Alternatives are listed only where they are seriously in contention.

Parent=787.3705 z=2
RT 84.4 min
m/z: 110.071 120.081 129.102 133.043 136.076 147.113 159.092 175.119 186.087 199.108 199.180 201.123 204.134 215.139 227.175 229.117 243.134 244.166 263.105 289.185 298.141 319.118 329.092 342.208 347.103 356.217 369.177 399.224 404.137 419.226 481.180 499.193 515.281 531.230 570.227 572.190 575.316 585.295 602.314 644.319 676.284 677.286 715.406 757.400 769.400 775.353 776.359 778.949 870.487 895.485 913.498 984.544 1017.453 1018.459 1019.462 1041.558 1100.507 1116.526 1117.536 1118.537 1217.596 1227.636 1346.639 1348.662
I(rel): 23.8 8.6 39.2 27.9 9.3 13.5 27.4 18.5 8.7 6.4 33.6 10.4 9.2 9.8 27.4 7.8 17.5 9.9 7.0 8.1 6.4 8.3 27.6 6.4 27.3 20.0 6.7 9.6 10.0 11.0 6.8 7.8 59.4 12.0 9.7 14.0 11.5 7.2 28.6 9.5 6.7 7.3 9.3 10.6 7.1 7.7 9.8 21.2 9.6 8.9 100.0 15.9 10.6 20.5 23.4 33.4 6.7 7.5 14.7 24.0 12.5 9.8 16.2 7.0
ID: EGC[Carbamidomethyl]WGAPTLSPEAAK
Reliability: 99%
Mass error: +1.4 ppm
Share of listed intensity explained: 47%
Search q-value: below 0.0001
Protein: Integrator complex subunit 5 (Ints5, Q8CHT3)
Position in protein: 795-809
Taxon: Mus musculus
Measured neutral mass: 1572.726 Da
Peak annotations: 129.102 = y1-H2O | 133.043 = Imm-C(cam) | 147.113 = y1 | 159.092 = Imm-W | 201.123 = y2-NH3 | 289.185 = y3 | 298.141 = internal PEA | 329.092 = b3-H2O | 347.103 = b3 | 369.177 = internal PEAA | 399.224 = internal PTLS | 404.137 = internal GC[Carbamidomethyl]W | 515.281 = y5 | 572.190 = b5-H2O | 602.314 = y6 | 895.485 = y9-H2O | 913.498 = y9 | 984.544 = y10 | 1041.558 = y11 | 1227.636 = y12
Further peaks fit a co-eluting peptide: ILEVVNQVQDEER, 2+, precursor 785.91. Ions: 175.119 = y1 | 227.175 = b2 | 356.217 = b3 | 775.353 = y6 | 1017.453 = y8 | 1116.526 = y9

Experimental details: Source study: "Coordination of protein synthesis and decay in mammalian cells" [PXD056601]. The biological source of the sample is Mus musculus. Protease: trypsin. Spectra from Orbitrap Exploris 480, fragmentation method HCD.